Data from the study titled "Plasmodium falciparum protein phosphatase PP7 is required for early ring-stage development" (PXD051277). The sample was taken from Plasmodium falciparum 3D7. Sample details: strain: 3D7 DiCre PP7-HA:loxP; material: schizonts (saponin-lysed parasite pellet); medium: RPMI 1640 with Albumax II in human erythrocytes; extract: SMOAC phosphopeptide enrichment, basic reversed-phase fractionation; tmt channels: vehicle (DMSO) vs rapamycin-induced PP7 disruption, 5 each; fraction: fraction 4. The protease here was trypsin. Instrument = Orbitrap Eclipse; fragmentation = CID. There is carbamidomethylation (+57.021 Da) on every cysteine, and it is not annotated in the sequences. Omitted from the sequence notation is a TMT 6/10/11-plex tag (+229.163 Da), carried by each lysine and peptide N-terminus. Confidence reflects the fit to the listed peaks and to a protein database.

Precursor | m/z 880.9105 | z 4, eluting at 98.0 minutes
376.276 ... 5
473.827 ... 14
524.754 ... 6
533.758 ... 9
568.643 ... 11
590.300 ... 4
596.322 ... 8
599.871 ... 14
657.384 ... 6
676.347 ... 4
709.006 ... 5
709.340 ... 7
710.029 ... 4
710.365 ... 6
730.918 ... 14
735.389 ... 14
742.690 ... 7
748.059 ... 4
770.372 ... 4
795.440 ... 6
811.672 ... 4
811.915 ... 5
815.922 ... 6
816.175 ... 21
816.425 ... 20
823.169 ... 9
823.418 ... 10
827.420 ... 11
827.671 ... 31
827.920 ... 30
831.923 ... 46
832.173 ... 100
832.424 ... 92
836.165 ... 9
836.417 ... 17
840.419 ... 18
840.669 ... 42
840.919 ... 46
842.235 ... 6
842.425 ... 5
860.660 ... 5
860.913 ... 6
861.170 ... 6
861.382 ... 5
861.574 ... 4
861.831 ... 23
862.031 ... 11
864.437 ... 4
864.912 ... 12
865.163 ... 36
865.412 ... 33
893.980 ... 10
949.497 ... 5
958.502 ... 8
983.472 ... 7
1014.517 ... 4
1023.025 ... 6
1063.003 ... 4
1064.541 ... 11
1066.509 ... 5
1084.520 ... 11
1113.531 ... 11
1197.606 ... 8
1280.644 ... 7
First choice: LNYDM(+15.99)TTIT(+79.97)EET(+79.97)NEFDHDVNKK (0.80); alternatively LNYDM(+15.99)TT(+79.97)ITEET(+79.97)NEFDHDVNKK (0.15)
Source protein: Uncharacterized protein (PF3D7_1036900, A0A143ZYL5) | Precursor neutral mass: 3519.613 Da
Explained peaks for the leading candidate: 376.276 is y1, 473.827 is y4^2, 599.871 is y6^2, 657.384 is y7^2, 730.918 is y8^2, 795.440 is y9^2, 568.643 is y10^3, 735.389 is b4, 983.472 is b6, 1084.520 is b7, 1197.606 is b8, 893.980 is y11-98^2, 958.502 is y12-98^2, 1023.025 is y13-98^2, 1063.003 is y13-18^2, 1113.531 is y14-98^2, 1066.509 is b7-18, 1280.644 is b9-98, 864.912 is p-64^4, 865.163 is p-64^4 iso1, 865.412 is p-64^4 iso2